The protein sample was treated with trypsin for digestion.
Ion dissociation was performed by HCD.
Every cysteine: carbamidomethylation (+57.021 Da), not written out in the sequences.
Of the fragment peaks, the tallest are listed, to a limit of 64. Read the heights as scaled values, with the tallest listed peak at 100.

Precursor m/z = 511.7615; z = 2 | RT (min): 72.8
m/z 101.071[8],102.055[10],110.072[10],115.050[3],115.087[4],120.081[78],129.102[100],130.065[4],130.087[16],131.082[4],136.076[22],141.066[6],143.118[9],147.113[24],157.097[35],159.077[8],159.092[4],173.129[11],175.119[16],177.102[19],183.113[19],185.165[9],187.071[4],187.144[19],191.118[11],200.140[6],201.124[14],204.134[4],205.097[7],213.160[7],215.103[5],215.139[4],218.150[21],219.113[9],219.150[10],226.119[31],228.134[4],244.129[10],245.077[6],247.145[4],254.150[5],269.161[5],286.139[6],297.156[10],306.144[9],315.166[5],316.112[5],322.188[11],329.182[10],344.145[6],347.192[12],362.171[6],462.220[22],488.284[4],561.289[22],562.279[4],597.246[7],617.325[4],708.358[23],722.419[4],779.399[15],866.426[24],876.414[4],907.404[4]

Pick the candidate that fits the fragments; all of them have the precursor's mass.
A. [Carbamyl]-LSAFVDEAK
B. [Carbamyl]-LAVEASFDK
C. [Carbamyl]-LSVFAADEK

It is A, [Carbamyl]-LSAFVDEAK. b and y ions that find a matching peak: 12 for A, 5 for B and 7 for C.

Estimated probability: 99%
Marked peaks:
* 147.113 = y1
* 218.150 = y2
* 347.192 = y3
* 462.220 = y4
* 561.289 = y5
* 708.358 = y6
* 779.399 = y7
* 866.426 = y8
* 157.097 = b1
* 244.129 = b2
* 315.166 = b3
* 876.414 = b8
* 130.087 = y1-NH3
* 200.140 = y2-H2O
* 201.124 = y2-NH3
* 329.182 = y3-H2O
* 226.119 = b2-H2O
* 297.156 = b3-H2O
* 129.102 = a1
* 131.082 = internal SA-CO
* 141.066 = internal SA-H2O
* 159.077 = internal SA
* 191.118 = internal AF-CO
* 215.103 = internal VD
* 219.113 = internal AF
* 219.150 = internal FV-CO
* 245.077 = internal DE
* 247.145 = internal FV
* 306.144 = internal SAF
* 316.112 = internal DEA
* 344.145 = internal VDE
* 362.171 = internal FVD
* 102.055 = imm E
* 120.081 = imm F